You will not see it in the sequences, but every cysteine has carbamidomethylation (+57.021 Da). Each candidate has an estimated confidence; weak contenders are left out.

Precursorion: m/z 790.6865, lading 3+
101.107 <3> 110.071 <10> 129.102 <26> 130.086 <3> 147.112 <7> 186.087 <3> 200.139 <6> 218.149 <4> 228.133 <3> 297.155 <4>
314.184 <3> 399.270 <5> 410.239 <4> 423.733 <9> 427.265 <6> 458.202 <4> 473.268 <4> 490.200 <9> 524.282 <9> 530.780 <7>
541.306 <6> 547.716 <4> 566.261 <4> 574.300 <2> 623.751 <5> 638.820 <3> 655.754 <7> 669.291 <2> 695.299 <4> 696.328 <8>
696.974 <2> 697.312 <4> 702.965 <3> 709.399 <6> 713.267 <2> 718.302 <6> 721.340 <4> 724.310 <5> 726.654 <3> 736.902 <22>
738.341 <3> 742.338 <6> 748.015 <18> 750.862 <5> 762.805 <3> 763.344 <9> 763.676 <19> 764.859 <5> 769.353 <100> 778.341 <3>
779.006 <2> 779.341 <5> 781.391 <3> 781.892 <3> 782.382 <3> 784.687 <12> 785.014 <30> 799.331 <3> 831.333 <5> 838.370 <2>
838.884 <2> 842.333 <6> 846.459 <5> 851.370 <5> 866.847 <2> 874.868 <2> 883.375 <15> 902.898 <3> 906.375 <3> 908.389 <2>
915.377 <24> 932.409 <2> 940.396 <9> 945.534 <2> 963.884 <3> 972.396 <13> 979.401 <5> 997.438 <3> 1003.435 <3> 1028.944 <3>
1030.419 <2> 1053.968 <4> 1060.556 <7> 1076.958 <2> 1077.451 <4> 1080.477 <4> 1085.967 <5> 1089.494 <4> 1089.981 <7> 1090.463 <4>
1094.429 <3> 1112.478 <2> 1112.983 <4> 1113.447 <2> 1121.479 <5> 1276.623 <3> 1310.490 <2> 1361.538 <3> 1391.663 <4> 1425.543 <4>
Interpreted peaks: 147.112: y1 | 218.149: y2 | 566.261: y5 | 695.299: y6 | 842.333: y7 | 979.401: y8 | 490.200: y8^2 | 1094.429: y9 | 547.716: y9^2 | 1310.490: y11 | 655.754: y11^2 | 1425.543: y12 | 713.267: y12^2 | 762.805: y13^2 | 831.333: y14^2 | 866.847: y15^2 | 915.377: y16^2 | 972.396: y17^2 | 1028.944: y18^2 | 1085.967: y19^2 | 724.310: y19^3 | 1121.479: y20^2 | 200.139: b2 | 314.184: b3 | 427.265: b4 | 541.306: b5 | 709.399: b7 | 846.459: b8 | 423.733: b8^2 | 945.534: b9 | 473.268: b9^2 | 1060.556: b10 | 530.780: b10^2 | 574.300: b11^2 | 1276.623: b12 | 638.820: b12^2 | 1391.663: b13 | 696.328: b13^2 | 764.859: b14^2 | 838.370: b15^2 | 902.898: b16^2 | 1003.435: b18^2 | 1076.958: b19^2 | 1112.478: b20^2 | 129.102: y1-H2O | 130.086: y1-NH3 | 778.341: y7-CH4SO | 458.202: y8-CH4SO^2 | 623.751: y11-CH4SO^2 | 799.331: y14-CH4SO^2 | 883.375: y16-CH4SO^2 | 906.375: y16-H2O^2 | 940.396: y17-CH4SO^2 | 963.884: y17-NH3^2 | 1053.968: y19-CH4SO^2 | 1077.451: y19-NH3^2 | 1112.983: y20-NH3^2 | 297.155: b3-NH3 | 410.239: b4-NH3 | 524.282: b5-NH3 | 101.107: a1 | 399.270: a4 | 769.353: prec-CH4SO^3 | 784.687: prec-H2O^3 | 785.014: prec-NH3^3 | 186.087: int. AN | 228.133: int. NI | 110.071: H immonium
First choice: KANINPAHVDSEDHM[+15.9949]ESNM[+15.9949]AK (confidence 0.99)
Calculated monoisotopic mass: 2369.0376 Da
Error: +0.0 ppm
Matched intensity: 75%
Backbone bonds with an ion: 19 of 20
Protein's organism: Bacteroides intestinalis
Neutral mass: 2369.038 Da
Order not shown by the fragments: S17-N18

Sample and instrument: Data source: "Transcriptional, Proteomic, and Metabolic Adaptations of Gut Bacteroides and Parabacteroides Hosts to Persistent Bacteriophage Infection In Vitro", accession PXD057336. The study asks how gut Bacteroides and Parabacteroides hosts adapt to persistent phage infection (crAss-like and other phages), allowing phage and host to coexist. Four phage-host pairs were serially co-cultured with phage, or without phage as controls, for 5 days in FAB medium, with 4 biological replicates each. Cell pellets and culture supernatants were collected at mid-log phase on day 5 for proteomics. Digest: trypsin. Mass spectrometer Orbitrap Exploris 480, fragmentation HCD.